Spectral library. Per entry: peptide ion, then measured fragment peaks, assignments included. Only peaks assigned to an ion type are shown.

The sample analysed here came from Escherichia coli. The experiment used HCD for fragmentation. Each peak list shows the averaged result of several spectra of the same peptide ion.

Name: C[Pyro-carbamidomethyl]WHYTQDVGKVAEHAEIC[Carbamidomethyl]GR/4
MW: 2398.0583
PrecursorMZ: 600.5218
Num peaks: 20
101.071 18 imm. Q
102.055 18 imm. E
110.071 100 imm. H
136.075 31 imm. Y
158.092 6 y1-NH3+
159.091 5 imm. W
175.119 14 y1+
392.170 6 y3+
421.699 7 y7++
439.153 12 a3+
467.148 32 b3+
505.253 14 y4+
630.211 8 b4+
634.295 17 y5+
705.333 25 y6+
713.248 5 b5-H2O+
731.258 5 b5+
842.390 11 y7+
974.342 5 b7+
1042.467 10 y9+
How sure: near certain, 99%

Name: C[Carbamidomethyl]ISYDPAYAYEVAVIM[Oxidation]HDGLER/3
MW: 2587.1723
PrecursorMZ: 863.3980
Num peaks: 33
185.165 4 VI-CO internal
213.160 2 VI internal
246.127 100 a2+
274.122 22 b2+
284.124 4 DPA internal
332.161 8 PAY internal
343.143 11 b3-H2O+
361.154 12 b3+
366.130 5 SYD internal
403.198 8 PAYA internal
474.267 11 y4+
566.263 3 PAYAY internal
589.295 2 y5+
639.242 3 b5+
695.303 4 PAYAYE internal
726.351 6 y6+
809.390 7 y7-CH4SO+
873.388 7 y7+
922.472 5 y8-CH4SO+
986.471 10 y8+
1021.538 3 y9-CH4SO+
1085.543 6 y9+
1092.575 7 y10-CH4SO+
1156.579 12 y10+
1191.645 4 y11-CH4SO+
1255.642 6 y11+
1320.677 3 y12-CH4SO+
1384.682 6 y12+
1483.738 4 y13-CH4SO+
1547.752 5 y13+
1554.782 4 y14-CH4SO+
1618.781 4 y14+
1619.787 5 y14+ isotope
How sure: near certain, 99%